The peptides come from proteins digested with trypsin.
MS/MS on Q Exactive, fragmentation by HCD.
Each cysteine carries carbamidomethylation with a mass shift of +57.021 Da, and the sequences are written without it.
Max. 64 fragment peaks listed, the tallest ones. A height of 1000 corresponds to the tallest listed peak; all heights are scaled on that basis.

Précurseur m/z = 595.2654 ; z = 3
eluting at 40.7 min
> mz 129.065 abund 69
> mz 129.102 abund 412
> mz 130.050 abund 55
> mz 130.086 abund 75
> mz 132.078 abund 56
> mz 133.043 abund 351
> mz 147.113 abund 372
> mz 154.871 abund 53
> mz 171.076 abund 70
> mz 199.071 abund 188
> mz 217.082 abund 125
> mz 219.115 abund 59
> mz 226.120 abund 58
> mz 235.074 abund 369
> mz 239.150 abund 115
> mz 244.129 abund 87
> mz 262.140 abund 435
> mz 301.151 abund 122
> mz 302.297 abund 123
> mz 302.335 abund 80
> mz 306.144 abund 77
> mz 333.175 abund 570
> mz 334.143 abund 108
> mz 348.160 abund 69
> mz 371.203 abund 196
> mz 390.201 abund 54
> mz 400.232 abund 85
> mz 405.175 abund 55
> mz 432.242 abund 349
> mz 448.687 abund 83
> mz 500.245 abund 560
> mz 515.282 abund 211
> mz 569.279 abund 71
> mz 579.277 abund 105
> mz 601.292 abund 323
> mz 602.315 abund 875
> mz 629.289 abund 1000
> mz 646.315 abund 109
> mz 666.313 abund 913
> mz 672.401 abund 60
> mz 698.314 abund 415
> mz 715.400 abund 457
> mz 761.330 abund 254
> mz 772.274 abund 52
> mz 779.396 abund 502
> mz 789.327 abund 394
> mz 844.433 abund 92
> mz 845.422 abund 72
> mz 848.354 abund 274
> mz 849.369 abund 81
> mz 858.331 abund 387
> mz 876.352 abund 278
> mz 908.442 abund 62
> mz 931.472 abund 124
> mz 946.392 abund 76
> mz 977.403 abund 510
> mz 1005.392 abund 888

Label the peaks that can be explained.
y1 (147.113); y2 (262.140); y3 (333.175); y4 (432.242); y5 (579.277); y6 (666.313); y7 (779.396); y7(2+) (390.201); y8 (908.442); b3 (371.203); b4 (500.245); b5 (629.289); b6 (789.327); b7 (876.352); b8 (1005.392); y1-H2O (129.102); y1-NH3 (130.086); y2-H2O (244.129); y5-CH4SO (515.282); y6-CH4SO (602.315); y7-CH4SO (715.400); y9-CH4SO (931.472); b2-NH3 (239.150); b5-H2O(2+) (306.144); b7-H2O (858.331); a5 (601.292); a7 (848.354); a8 (977.403); int(SE-H2O) (199.071); int(SE) (217.082); int(SM(+15.99)) (235.074); int(SM(+15.99)V) (334.143); int(LSM(+15.99)) (348.160); immonium C(cam) (133.043)

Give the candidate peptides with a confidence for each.
VRDEECSELSM(+15.99)VADK
Chance of being right: 99%
Other possibilities: -

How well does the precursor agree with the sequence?
The computed m/z is 595.2661; the error is therefore -1.1 ppm.

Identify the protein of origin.
Major urinary protein 11 (Mup11, P04938), residues 78 to 92 (other genes whose proteins hold it: 15).